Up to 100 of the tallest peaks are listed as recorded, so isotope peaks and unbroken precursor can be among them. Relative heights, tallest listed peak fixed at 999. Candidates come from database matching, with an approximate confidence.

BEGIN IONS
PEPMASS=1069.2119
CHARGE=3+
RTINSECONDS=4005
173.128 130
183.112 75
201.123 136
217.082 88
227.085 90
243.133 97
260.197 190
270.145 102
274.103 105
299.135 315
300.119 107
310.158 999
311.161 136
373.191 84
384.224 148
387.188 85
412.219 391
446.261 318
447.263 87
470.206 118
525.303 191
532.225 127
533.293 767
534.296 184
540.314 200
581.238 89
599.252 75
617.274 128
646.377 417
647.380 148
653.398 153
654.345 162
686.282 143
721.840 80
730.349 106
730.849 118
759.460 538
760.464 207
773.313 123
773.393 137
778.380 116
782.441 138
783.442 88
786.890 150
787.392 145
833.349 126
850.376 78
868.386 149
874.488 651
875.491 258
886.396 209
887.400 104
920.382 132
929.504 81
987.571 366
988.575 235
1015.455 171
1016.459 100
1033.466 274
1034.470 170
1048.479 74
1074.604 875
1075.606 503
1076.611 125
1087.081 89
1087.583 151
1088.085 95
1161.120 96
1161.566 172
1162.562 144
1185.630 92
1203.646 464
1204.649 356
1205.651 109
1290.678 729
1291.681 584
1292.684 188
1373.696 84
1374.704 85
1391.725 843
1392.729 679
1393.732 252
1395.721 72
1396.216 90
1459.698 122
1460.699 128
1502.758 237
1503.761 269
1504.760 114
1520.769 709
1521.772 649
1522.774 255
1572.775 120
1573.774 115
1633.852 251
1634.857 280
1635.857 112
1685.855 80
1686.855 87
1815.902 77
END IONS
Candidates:
* LSSEDK(+226.08)FKPSNLLETSESLDLLSGEIK | 90%
Chemical formula: C140H229N33O50S; Theoretical neutral mass: 3204.6112 Da; Backbone bonds with an ion: 19 of 26; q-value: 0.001; Source protein: LD30122p (Vap33, Q9W4N8); Species: Drosophila melanogaster; Stretches of unproven order: L1-S2, S3-D5, P9-N11, G24-E25, I26-K27
Labelled peaks:
  173.128 a2+
  183.112 b2-H2O+
  201.123 b2+
  217.082 SE internal
  243.133 LE internal
  260.197 y2+
  270.145 b3-H2O+
  274.103 SGE internal
  299.135 PSN internal
  387.188 LSGE internal
  412.219 PSNL internal
  446.261 y4+
  447.263 y4+ iso1
  470.206 DK(+226.08) internal
  525.303 PSNLL internal
  532.225 b5+
  533.293 y5+
  534.296 y5+ iso1
  581.238 EDK(+226.08)-H2O internal
  599.252 EDK(+226.08) internal
  617.274 DK(+226.08)F internal
  646.377 y6+
  647.380 y6+ iso1
  654.345 PSNLLE internal
  686.282 SEDK(+226.08) internal
  721.840 b11-NH3++
  730.349 b11++
  730.849 b11++ iso1
  759.460 y7+
  760.464 y7+ iso1
  778.380 b12-NH3++
  786.890 b12++
  787.392 b12++ iso1
  868.386 b6-H2O+
  874.488 y8+
  875.491 y8+ iso1
  886.396 b6+
  887.400 b6+ iso1
  987.571 y9+
  988.575 y9+ iso1
  1015.455 b7-H2O+
  1016.459 b7-H2O+ iso1
  1033.466 b7+
  1034.470 b7+ iso1
  1074.604 y10+
  1075.606 y10+ iso1
  1076.611 y10+ iso2
  1087.081 y20++
  1087.583 y20++ iso1
  1088.085 y20++ iso2
  1161.566 b8+
  1162.562 b8+ iso1
  1185.630 y11-H2O+
  1203.646 y11+
  1204.649 y11+ iso1
  1205.651 y11+ iso2
  1290.678 y12+
  1291.681 y12+ iso1
  1292.684 y12+ iso2
  1374.704 y13-NH3+
  1391.725 y13+
  1392.729 y13+ iso1
  1393.732 y13+ iso2
  1459.698 b11+
  1460.699 b11+ iso1
  1502.758 y14-H2O+
  1503.761 y14-H2O+ iso1
  1504.760 y14-H2O+ iso2
  1520.769 y14+
  1521.772 y14+ iso1
  1522.774 y14+ iso2
  1572.775 b12+
  1573.774 b12+ iso1
  1633.852 y15+
  1634.857 y15+ iso1
  1635.857 y15+ iso2
  1685.855 b13+
  1686.855 b13+ iso1

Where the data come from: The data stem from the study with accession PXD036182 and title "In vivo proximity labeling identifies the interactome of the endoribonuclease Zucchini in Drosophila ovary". The analysed material came from Drosophila melanogaster. TurboID proximity labeling in Drosophila ovaries was used to map the proximal proteome of the piRNA biogenesis endoribonuclease Zucchini (Zuc). Biotinylated peptides from ovaries expressing Zuc-TurboID were compared with a control TurboID construct, here a nuclear export signal (NES) TurboID. Ovaries lysed in SDS, acetone precipitated, urea denatured, reduced, alkylated, trypsin digested; biotinylated peptides enriched on streptavidin beads and eluted with acetonitrile/TFA; label-free LC-MS/MS on Orbitrap Eclipse. Enzyme: trypsin. The spectra come from Orbitrap Eclipse, and fragmentation was by HCD.